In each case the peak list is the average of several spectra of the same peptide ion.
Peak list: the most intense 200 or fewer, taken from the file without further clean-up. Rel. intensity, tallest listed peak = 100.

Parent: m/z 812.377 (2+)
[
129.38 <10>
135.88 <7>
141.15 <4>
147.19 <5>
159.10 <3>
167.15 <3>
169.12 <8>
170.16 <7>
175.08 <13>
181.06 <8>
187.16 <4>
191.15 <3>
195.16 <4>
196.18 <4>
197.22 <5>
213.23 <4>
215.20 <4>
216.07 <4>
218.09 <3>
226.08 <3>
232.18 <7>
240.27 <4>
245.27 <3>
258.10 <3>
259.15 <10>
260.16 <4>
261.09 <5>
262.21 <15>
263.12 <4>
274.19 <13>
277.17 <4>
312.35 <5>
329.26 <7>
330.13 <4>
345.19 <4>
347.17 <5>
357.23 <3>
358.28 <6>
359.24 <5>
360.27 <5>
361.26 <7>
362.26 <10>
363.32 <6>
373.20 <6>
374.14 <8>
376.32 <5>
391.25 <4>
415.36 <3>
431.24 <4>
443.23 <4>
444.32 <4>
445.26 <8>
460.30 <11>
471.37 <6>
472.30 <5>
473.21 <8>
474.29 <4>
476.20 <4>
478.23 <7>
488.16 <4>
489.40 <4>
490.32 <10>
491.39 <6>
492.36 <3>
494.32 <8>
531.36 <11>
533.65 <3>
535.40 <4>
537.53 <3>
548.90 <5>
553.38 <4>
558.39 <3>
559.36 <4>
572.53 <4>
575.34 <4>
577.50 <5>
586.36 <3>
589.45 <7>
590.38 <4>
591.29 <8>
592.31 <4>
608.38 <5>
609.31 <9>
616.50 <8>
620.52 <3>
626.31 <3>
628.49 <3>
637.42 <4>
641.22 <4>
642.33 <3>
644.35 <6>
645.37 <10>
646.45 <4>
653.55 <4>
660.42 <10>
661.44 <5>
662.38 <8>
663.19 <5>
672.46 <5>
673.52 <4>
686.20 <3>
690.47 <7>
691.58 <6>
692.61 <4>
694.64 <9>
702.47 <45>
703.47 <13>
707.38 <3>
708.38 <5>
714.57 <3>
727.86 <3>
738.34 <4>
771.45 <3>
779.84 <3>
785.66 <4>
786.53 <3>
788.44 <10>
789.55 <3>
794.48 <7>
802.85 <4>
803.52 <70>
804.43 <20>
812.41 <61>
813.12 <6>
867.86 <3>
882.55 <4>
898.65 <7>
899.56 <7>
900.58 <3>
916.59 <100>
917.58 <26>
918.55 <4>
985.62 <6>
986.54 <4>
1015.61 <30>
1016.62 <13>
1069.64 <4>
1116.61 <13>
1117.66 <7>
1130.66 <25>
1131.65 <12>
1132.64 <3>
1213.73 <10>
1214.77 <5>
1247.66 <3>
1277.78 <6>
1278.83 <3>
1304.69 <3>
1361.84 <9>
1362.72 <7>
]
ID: MSQM(+15.99)DVLTGNAGEVR (0.99)
PTMs: oxidation on M4
Molecular formula: C64H110N20O25S2
Calculated monoisotopic mass: 1622.7392 Da
Order not fixed by the main ion series: M1-Q3, L7-T8, G12-E13
Peaks accounted for:
ion	m/z
y9	916.59
y7	702.47
y10	1015.61
y9+i	917.58
y11	1130.66
y1	175.08
y10+i	1016.62
y2	274.19
y7+i	703.47
y11+i	1131.65
y4	460.30
y5	531.36
y6	645.37
y13-H2O^2	694.64
b5	609.31
b4	494.32
b5-H2O	591.29
b3-H2O	329.26
b3	347.17
b6	708.38
b4-H2O	476.20
y6+i	646.45
a2	191.15

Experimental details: The sample was taken from Zea mays. Fragmentation = HCD. The fragment scans are low resolution (about ±0.5 m/z).